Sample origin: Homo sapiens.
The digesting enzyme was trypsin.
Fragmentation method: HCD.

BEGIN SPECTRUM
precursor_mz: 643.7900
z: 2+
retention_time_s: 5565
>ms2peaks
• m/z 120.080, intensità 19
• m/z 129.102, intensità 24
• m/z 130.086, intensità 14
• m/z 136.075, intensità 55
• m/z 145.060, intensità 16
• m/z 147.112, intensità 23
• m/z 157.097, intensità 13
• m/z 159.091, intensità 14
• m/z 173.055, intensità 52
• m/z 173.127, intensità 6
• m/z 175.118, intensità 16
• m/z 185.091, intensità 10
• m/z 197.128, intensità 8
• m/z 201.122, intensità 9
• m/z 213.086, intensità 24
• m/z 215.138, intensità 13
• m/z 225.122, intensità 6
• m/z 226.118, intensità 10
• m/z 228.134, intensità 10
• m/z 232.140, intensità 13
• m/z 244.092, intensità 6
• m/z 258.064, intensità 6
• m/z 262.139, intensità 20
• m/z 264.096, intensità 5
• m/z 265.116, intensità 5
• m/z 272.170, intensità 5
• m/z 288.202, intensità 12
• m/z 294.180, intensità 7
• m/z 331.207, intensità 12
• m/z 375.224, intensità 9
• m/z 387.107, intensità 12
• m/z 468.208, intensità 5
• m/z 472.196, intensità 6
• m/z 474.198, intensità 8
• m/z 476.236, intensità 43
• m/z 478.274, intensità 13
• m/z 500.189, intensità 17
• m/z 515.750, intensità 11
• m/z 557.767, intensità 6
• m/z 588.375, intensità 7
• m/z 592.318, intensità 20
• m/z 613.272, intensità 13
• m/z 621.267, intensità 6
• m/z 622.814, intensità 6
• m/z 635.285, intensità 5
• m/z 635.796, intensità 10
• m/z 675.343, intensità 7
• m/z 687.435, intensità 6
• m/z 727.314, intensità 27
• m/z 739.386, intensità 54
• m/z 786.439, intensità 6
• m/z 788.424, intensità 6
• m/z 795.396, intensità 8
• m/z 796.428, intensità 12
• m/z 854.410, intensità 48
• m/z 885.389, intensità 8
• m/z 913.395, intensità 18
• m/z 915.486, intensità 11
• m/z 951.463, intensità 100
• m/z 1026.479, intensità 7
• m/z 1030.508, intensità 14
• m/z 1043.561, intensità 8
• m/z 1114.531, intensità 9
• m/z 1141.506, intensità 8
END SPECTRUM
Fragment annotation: F immonium 120.080, VG-CO internal 129.102, Y immonium 136.075, a1 145.060, VG internal 157.097, b1 173.055, y1 175.118, PD-CO internal 185.091, PD internal 213.086, y2 232.140, y3 331.207, PDFN internal 474.198, y8^2 476.236, y4 478.274, y9^2 557.767, y5 592.318, PDFNF internal 621.267, y6 739.386, y7 854.410, y8 951.463, y9 1114.531
Rank 1: [Carbamyl]-EYPDFNFVGR (confident, 99%)
Molecular formula: C59H79N15O18
Calculated monoisotopic mass: 1285.5728 Da
Matched intensity: 57%
Protein: KH domain-containing RNA-binding protein QKI (QKI, Q96PU8)
Protein's organism: Homo sapiens
Measured neutral mass: 1285.565 Da